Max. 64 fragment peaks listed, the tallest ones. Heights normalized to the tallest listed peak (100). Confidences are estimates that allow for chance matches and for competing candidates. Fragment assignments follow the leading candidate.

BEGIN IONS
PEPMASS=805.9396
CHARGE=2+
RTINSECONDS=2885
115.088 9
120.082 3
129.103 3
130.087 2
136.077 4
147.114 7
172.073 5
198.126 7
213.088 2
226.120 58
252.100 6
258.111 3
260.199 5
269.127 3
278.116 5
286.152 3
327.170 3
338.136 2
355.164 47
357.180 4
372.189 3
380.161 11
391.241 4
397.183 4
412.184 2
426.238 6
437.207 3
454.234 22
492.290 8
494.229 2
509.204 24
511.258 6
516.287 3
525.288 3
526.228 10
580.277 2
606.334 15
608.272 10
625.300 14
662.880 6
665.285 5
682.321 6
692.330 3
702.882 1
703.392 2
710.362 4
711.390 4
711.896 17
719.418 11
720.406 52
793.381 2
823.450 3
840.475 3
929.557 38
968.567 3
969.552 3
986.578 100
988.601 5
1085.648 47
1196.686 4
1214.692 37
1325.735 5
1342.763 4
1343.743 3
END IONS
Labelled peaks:
147.114 → y1
260.199 → y2
391.241 → y3
492.290 → y4
606.334 → y5
719.418 → y6
929.557 → y8
986.578 → y9
1085.648 → y10
1214.692 → y11
1342.763 → y12
720.406 → y13++
172.073 → b2
269.127 → b3
397.183 → b4
526.228 → b5
625.300 → b6
682.321 → b7
129.103 → y1-H2O
130.087 → y1-NH3
968.567 → y9-H2O
969.552 → y9-NH3
1196.686 → y11-H2O
1325.735 → y12-NH3
662.880 → y12-H2O++
711.896 → y13-NH3++
252.100 → b3-NH3
380.161 → b4-NH3
509.204 → b5-NH3
608.272 → b6-NH3
198.126 → internal PQ-CO
226.120 → internal PQ
258.111 → internal QE
355.164 → internal PQE
357.180 → internal QEV
454.234 → internal PQEV
511.258 → internal PQEVG
Interpretation: GNPQEVGPLLNTMIK
Match confidence: very strong, 99%
PTMs: none
Calculated monoisotopic mass: 1609.8498 Da
Precursor error: +9.2 ppm
Matched intensity: 87%
Source protein: Hypoxia-inducible factor 1-alpha inhibitor (HIF1AN, Q9NWT6)
Measured neutral mass: 1609.865 Da
Stretches of unproven order: G1-N2, P8-L9

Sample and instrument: Material from Homo sapiens was analysed. Ion dissociation was performed by HCD.